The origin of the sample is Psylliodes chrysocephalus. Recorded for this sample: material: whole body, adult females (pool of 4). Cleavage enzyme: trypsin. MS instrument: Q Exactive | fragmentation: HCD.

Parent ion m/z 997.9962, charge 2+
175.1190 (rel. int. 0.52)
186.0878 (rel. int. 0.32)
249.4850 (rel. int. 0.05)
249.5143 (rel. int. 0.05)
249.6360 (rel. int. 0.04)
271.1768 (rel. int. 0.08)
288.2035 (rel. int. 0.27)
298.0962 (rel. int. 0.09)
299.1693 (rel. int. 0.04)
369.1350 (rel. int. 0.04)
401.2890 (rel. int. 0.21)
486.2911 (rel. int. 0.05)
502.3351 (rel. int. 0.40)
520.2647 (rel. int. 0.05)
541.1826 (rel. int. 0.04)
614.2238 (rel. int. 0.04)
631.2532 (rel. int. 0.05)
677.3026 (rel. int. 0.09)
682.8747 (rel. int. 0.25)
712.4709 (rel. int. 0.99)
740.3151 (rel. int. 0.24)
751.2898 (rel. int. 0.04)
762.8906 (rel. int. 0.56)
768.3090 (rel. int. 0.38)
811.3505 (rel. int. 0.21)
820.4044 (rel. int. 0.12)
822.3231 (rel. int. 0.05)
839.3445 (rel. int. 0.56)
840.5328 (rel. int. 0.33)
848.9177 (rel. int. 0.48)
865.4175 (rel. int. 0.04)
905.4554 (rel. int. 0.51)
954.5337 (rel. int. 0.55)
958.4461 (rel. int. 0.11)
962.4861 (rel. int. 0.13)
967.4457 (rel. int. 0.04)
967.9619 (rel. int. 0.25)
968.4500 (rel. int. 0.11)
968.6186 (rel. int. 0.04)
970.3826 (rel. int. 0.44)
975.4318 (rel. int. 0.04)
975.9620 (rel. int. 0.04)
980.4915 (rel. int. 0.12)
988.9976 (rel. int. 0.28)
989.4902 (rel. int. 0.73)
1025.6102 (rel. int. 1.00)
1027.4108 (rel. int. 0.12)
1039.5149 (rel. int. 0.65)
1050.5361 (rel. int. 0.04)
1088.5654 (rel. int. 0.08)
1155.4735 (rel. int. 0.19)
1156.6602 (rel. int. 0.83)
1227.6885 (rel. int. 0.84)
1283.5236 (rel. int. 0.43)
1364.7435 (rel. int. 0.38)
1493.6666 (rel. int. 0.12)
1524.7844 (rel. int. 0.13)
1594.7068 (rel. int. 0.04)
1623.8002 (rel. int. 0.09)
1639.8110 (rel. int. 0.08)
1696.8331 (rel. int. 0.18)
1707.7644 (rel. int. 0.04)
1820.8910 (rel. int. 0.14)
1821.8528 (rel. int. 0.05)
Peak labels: 1025.61 (y9), 712.47 (y6), 1227.69 (y11), 1156.66 (y10), 989.49 (precursor-NH3++), 762.89 (y13++), 839.34 (b8), 175.12 (y1), 905.46 (y16++), 848.92 (y15++), 970.38 (b9), 1283.52 (b12), 502.34 (y4), 1364.74 (y12), 768.31 (b7), 840.53 (y7), 186.09 (b2), 989.00 (precursor-H2O++), 288.20 (y2), 682.87 (y12++), 740.32 (a7), 811.35 (a8), 401.29 (y3), 1155.47 (b11), 1696.83 (y15), 1820.89 (b17), 962.49 (y17++), 1524.78 (y13), 1493.67 (b14), 820.40 (y14++), 1027.41 (b10), 298.10 (internal C[Carbamidomethyl]H), 271.18 (a3), 1639.81 (y14), 822.32 (b8-NH3), 631.25 (b6), 751.29 (b7-NH3), 1707.76 (b16), 369.14 (internal C[Carbamidomethyl]HA), 299.17 (b3), 1594.71 (b15), 614.22 (b6-NH3)
Candidate: ANIGDC[Carbamidomethyl]HAMGQQPITIIR (99%)
Molecular formula: C83H139N27O26S2; Precursor mass error: -2.4 ppm; Cleavages seen: 16 of 17; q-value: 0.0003; Source protein: alanine transaminase (PSYICH_LOCUS15622, A0A9P0GGT7); Species: Psylliodes chrysocephalus; Precursor neutral mass: 1993.978 Da; Stretches of unproven order: P13-I14